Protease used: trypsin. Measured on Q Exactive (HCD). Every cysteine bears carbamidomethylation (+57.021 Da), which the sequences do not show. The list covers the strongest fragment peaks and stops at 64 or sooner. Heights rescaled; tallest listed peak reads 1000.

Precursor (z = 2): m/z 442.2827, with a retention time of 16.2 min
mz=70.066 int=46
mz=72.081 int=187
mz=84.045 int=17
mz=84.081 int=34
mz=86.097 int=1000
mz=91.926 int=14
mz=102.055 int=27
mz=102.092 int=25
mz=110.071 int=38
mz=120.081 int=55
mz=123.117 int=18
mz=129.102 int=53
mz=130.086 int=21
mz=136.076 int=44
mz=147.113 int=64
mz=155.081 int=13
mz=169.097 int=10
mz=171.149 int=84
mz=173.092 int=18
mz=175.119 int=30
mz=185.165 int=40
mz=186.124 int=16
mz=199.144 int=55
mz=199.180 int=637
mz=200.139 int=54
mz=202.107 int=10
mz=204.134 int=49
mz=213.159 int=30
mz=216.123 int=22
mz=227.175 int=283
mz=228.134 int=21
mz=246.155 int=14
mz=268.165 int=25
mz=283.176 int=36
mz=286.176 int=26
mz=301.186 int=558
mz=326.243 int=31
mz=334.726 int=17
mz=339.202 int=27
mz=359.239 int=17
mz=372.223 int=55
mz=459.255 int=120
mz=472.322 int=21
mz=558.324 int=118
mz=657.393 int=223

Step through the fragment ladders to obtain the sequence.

The precursor has m/z 442.2827 and charge 2+, which gives a neutral mass of 882.551 Da.

Beginning at water plus a proton (19.018), read the y ions from the C-terminus:
y1 147.113: +128.095 = K
y2 204.134: +57.021 = G
y3 301.186: +97.052 = P
y4 372.223: +71.037 = A
y5 459.255: +87.032 = S
y6 558.324: +99.069 = V
y7 657.393: +99.069 = V
Subtracting the last y ion from MH+: 226.17 = perhaps L/I + L/I

Series: b; read from: N-terminus; start: a proton (1.007):
b2 227.175: +226.168 = perhaps L/I + L/I
b3 326.243: +99.068 = V

Reading, N- to C-terminus: (226.168 Da)VVSAPGK (unresolved stretches are given as masses).

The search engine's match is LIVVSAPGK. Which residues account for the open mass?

- LI: calculated 226.168, observed 226.168
Total: 882.554 Da calculated, 882.551 Da from the precursor.

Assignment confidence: high
Fragment matches: 70.066 is immonium P; 72.081 is immonium V; 84.081 is immonium K-NH3; 86.097 is immonium L/I; 129.102 is y1-H2O; 130.086 is y1-NH3; 147.113 is y1; 155.081 is internal PG; 169.097 is internal AP; 171.149 is internal VV-CO; 185.165 is internal IV-CO; 186.124 is y2-H2O; 199.144 is internal VV; 199.180 is a2; 204.134 is y2; 213.159 is internal IV; 227.175 is b2; 268.165 is internal VVS-H2O; 283.176 is y3-H2O; 286.176 is internal VVS; 301.186 is y3; 326.243 is b3; 372.223 is y4; 459.255 is y5; 558.324 is y6; 657.393 is y7